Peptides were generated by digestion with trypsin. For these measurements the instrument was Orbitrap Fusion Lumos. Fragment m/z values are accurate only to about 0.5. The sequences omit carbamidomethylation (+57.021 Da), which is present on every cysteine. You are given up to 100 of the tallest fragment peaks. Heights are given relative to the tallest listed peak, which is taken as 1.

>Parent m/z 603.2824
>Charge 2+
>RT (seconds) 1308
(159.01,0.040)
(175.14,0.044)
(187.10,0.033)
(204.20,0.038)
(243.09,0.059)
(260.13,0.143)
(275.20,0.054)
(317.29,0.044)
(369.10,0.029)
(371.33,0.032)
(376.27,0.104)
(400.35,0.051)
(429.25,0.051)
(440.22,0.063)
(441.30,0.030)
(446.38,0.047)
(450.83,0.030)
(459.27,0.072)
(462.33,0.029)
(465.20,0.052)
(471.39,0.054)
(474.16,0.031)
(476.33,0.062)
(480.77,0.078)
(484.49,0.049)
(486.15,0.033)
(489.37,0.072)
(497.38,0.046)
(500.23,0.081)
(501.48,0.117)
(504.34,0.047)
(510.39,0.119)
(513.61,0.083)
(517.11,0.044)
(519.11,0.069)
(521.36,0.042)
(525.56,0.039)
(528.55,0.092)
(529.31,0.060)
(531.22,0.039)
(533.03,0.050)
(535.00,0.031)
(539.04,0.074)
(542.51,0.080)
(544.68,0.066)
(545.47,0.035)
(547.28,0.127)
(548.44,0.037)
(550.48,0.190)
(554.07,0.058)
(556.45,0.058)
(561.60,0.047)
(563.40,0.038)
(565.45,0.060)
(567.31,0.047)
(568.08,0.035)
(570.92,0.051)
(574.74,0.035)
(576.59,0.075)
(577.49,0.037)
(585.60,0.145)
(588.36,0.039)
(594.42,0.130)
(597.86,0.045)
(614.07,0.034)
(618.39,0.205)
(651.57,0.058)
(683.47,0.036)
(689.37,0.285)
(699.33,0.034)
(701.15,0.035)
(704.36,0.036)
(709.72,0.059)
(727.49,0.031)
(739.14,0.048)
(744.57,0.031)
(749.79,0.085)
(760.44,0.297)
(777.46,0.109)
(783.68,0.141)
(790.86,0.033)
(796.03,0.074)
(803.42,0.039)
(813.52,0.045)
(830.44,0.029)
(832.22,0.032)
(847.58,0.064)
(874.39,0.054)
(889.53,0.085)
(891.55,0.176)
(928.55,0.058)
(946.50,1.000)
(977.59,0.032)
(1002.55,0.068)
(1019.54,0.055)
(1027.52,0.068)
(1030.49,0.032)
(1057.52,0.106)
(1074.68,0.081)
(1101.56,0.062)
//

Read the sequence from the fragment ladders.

Given a precursor m/z of 603.2824 and a charge of 2+, the neutral mass equals 1204.550 Da.

y series (read from the C-terminus; start 19.018, water plus a proton):
y1 175.14: +156.12 = R
y? 476.33: +301.19 = a gap that fits D + W (order open)
y? 547.28: +70.95 = A
y? 618.39: +71.11 = A
y? 689.37: +70.98 = A
y? 760.44: +71.07 = A
y? 889.53: +129.09 = E
y? 946.50: +56.97 = G
y? 1074.68: +128.18 = K/Q
Last y ion to whole peptide (MH+): 130.88 = M

b ions, from the N-terminus, starting at a proton (1.007):
b2 260.13: +259.12 = a gap that fits C(+57.02) + V, or K/Q + M (order open)
b? 588.36: +328.23 = residues not identified by this step

So far the sequence reads M(K/Q)GEAAAA<gap 301.19>R, with masses in place of the unread parts.

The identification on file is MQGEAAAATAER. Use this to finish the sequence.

301.19 Da is TAE, whose residues add up to 301.127.
Its calculated mass is 1204.551 Da, and the precursor gives 1204.550.

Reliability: firm
Annotation:
y1: 175.14
b2-NH3: 243.09
b2: 260.13
b4-NH3: 429.25
y4-NH3: 459.27
y4: 476.33
b5-NH3: 500.23
y5: 547.28
y5 iso1: 548.44
b6: 588.36
parent-H2O++: 594.42
y6: 618.39
y7: 689.37
y8: 760.44
y9: 889.53
y10-H2O: 928.55
y10: 946.50
y11-NH3: 1057.52
y11: 1074.68